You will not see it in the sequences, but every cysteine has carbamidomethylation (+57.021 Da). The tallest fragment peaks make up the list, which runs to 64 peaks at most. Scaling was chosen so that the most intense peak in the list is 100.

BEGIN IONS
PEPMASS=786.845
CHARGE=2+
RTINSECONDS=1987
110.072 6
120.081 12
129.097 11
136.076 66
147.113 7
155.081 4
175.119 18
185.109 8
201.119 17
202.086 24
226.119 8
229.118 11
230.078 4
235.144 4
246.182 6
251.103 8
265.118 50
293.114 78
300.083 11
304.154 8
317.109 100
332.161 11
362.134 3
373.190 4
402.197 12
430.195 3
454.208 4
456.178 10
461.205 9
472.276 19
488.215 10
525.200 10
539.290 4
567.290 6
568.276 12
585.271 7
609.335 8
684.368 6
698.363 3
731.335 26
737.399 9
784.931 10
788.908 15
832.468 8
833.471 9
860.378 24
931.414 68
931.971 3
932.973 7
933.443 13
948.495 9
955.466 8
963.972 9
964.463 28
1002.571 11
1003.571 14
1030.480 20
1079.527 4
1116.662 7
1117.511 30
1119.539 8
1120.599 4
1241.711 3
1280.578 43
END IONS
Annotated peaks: 136.08 (imm. Y), 175.12 (y1), 251.10 (YS internal), 265.12 (a2), 293.11 (b2), 456.18 (b3), 525.20 (b4-H2O), 568.28 (y4), 731.34 (y5), 860.38 (y6), 931.41 (y7), 1030.48 (y8), 1117.51 (y9), 1280.58 (y10)
Hits:
1) YEYSVAEYYTER, probability 99%
Mods: none; Calculated mass: 1571.6780 Da; Explained intensity: 47%; Bonds covered: 8 of 11; Protein match: Outer membrane protein assembly factor BamD (bamD, P0AC04); Protein positions: 177-188; Species: Escherichia coli
Likely co-fragmented peptide: SNDIPGAFDAANSM[Oxidation]LVQHPEVK (3+), giving 147.11 (y1), 246.18 (y2), 317.11 (b3), 430.20 (b4), 472.28 (y4), 609.34 (y5)

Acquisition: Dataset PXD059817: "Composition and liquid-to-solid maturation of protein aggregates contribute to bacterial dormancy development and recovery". The origin of the sample is Escherichia coli. Conditions of this sample: material: cells; extract: insoluble protein aggregates (detergent-washed pellet). The digestion used trypsin. Analysis was carried out on Q Exactive HF.